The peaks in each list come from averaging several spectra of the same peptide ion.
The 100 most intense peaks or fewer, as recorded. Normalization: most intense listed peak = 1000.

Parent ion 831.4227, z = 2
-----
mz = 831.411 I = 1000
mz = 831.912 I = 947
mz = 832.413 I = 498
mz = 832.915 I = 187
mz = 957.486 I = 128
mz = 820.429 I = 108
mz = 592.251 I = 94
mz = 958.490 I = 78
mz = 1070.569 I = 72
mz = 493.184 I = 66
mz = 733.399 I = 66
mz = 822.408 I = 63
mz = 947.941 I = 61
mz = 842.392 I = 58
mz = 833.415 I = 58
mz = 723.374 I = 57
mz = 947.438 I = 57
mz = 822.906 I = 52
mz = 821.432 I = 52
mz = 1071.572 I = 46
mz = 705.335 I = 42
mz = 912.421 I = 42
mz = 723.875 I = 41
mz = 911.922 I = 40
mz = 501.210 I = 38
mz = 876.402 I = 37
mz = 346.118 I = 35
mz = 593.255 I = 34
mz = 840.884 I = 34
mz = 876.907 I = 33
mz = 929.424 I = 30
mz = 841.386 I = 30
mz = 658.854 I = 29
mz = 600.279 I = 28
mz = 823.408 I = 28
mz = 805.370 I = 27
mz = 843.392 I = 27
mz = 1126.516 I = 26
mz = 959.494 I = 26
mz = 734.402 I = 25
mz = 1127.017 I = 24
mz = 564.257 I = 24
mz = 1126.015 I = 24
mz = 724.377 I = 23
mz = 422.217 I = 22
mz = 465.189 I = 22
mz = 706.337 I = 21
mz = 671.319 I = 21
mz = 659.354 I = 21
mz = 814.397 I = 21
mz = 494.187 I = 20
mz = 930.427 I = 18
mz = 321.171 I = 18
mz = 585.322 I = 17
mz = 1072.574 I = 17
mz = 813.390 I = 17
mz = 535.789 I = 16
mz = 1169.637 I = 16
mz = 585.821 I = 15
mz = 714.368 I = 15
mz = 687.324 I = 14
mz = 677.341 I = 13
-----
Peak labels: 321.171 (y_3); 422.217 (y_4); 733.399 (y_7); 820.429 (y_8); 957.486 (y_9); 1070.569 (y_10); 535.789 (y_10(2+)); 1169.637 (y_11); 585.322 (y_11(2+)); 658.854 (y_12(2+)); 723.374 (y_13(2+)); 346.118 (b_3); 493.184 (b_4); 592.251 (b_5); 705.335 (b_6); 842.392 (b_7); 929.424 (b_8); 714.368 (y_13-H2O(2+)); 687.324 (b_6-H2O); 465.189 (a_4); 564.257 (a_5); 677.341 (a_6); 814.397 (a_7); 822.408 (precursor-H2O(2+)); 831.411 (precursor(2+)); 494.187 (b_4 isotope); 585.821 (y_11(2+) isotope); 593.255 (b_5 isotope); 659.354 (y_12(2+) isotope); 706.337 (b_6 isotope); 723.875 (y_13(2+) isotope); 724.377 (y_13(2+) 2nd isotope); 734.402 (y_7 isotope); 821.432 (y_8 isotope); 822.906 (precursor-H2O(2+) isotope); 823.408 (precursor-H2O(2+) 2nd isotope); 831.912 (precursor(2+) isotope); 832.413 (precursor(2+) 2nd isotope); 832.915 (precursor(2+) 3rd isotope); 843.392 (b_7 isotope); 930.427 (b_8 isotope); 958.490 (y_9 isotope); 959.494 (y_9 2nd isotope); 1071.572 (y_10 isotope); 1072.574 (y_10 2nd isotope)
Sequence: TDEFVIHSPTLTSSK, almost certain, 99%
Modifications: none
Molecular formula: C73H116N18O26
Cleavages seen: 9 of 14
Order taken from the database: T1-D2, P9-L11, S13-K15

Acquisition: The specimen is from Zea mays. The fragmentation method was CID.